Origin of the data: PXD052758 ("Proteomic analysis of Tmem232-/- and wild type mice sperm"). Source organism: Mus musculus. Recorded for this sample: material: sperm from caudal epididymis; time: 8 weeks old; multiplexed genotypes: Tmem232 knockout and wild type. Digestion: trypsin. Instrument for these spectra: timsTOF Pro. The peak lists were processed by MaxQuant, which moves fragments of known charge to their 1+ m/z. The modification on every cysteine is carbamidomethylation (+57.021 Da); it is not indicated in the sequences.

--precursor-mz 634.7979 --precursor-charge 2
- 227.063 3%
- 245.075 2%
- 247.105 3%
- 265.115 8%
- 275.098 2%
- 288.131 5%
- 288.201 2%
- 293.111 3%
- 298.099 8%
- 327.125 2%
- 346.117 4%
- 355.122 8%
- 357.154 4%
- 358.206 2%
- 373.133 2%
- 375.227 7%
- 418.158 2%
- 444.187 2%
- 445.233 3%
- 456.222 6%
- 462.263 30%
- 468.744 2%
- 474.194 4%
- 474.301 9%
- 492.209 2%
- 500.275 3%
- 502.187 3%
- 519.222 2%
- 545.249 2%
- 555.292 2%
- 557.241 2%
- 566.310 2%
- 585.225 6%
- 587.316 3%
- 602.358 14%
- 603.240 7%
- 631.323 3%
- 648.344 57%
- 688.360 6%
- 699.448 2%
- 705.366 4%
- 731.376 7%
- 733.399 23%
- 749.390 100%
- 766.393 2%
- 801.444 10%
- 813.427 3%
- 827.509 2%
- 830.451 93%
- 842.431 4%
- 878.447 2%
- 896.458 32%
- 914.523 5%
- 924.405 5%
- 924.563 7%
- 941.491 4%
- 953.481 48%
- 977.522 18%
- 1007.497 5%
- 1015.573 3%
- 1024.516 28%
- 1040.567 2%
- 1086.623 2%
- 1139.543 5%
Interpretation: EDAGFTWSSLR [high]
Calculated mass: 1267.5833 Da | Error: -1.6 ppm | Intensity explained: 55% | Cleavages seen: 8 of 10 | Protein match: Lactotransferrin (Ltf, P08071) | Position in protein: 460-470 | Observed mass: 1267.581 Da
Peak identities:
- 227.063: b2-18
- 245.075: b2
- 288.131: internal TW
- 288.201: y2
- 298.099: b3-18
- 355.122: b4-18
- 358.206: y3-17
- 373.133: b4
- 445.233: y4-17
- 462.263: y4
- 502.187: b5-18
- 603.240: b6-18
- 631.323: y5-17
- 648.344: y5
- 731.376: y6-18
- 749.390: y6
- 878.447: y7-18
- 896.458: y7
- 953.481: y8
- 1007.497: y9-17
- 1024.516: y9
- 1139.543: y10